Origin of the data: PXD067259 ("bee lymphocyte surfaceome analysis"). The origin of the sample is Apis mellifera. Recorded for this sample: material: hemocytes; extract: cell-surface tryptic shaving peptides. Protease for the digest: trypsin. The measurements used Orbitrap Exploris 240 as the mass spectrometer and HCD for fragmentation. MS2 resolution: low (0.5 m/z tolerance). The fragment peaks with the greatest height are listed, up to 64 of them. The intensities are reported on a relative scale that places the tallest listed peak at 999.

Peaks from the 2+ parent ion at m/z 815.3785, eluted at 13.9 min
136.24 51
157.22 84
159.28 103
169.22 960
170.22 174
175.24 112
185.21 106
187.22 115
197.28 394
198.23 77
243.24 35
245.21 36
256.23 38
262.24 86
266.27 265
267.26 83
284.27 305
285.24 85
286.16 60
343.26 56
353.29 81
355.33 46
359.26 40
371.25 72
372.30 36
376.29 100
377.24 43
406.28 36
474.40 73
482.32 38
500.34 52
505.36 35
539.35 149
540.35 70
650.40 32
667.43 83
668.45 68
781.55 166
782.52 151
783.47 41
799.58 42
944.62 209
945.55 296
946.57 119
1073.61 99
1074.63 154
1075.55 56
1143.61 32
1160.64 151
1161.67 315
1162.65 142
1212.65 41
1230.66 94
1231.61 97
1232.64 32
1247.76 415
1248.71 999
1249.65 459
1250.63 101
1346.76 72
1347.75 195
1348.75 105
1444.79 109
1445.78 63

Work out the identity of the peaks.
136.24 -> imm(Y) | 157.22 -> y1-H2O | 159.28 -> a2 | 169.22 -> b2-H2O | 175.24 -> y1 | 187.22 -> b2 | 245.21 -> y2-NH3 | 256.23 -> a3 | 262.24 -> y2 | 266.27 -> b3-H2O | 284.27 -> b3 | 355.33 -> a4 | 359.26 -> y3-NH3 | 376.29 -> y3 | 539.35 -> y4 | 650.40 -> y5-NH3 | 667.43 -> y5 | 781.55 -> y6 | 944.62 -> y7 | 945.55 -> b9-H2O | 1073.61 -> y8 | 1074.63 -> b10-NH3 | 1075.55 -> b10-NH3 M+1 | 1143.61 -> y9-NH3 | 1160.64 -> y9 | 1230.66 -> y10-NH3 | 1247.76 -> y10 | 1346.76 -> y11

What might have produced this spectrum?
VSPVSSEYNQYNSR (confidence 0.99)

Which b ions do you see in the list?
b2 and b3.